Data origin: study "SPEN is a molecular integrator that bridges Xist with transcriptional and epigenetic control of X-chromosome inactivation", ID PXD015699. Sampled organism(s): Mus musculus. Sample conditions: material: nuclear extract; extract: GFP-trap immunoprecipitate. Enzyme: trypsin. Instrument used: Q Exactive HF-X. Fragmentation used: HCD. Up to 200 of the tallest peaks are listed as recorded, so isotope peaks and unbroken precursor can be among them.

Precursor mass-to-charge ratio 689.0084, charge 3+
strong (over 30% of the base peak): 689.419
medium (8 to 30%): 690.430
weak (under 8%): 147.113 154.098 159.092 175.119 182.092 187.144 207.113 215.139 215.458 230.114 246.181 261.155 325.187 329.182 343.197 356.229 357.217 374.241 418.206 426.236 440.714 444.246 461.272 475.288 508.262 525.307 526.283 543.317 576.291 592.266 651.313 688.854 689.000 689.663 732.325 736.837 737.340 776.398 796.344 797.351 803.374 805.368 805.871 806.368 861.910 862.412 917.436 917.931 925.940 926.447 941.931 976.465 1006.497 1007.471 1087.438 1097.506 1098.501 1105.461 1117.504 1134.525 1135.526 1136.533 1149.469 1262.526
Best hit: ITQIHENDRGSTHDSLNK 99%
Elemental formula: C84H137N29O32
Theoretical neutral mass: 2063.9984 Da
Precursor error: +2.4 ppm
Explained intensity: 29%
Bond coverage: 9 of 17
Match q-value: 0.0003
Source protein: Shugoshin 2A (Sgo2a, Q7TSY8)
Neutral mass: 2064.003 Da
Identified fragments: y_14^2 (805.368), y_17^3 (651.313), y_16-NH3^2 (917.436), y_14^2 isotope (805.871), b_2 (215.139), int TQ (230.114), y_4-NH3 (444.246), b_3-H2O (325.187), a_2 (187.144), y_15^2 (861.910), y_16-NH3^2 isotope (917.931), y_2 (261.155), y_15^2 isotope (862.412), y_4 (461.272), b_3 (343.197), y_1 (147.113), y_17^2 (976.465), y_3 (374.241), y_14^2 2nd isotope (806.368), y_16^2 isotope (926.447), y_16^2 (925.940), y_13^2 (736.837), y_13^2 isotope (737.340), y_3-H2O (356.229), y_3-NH3 (357.217)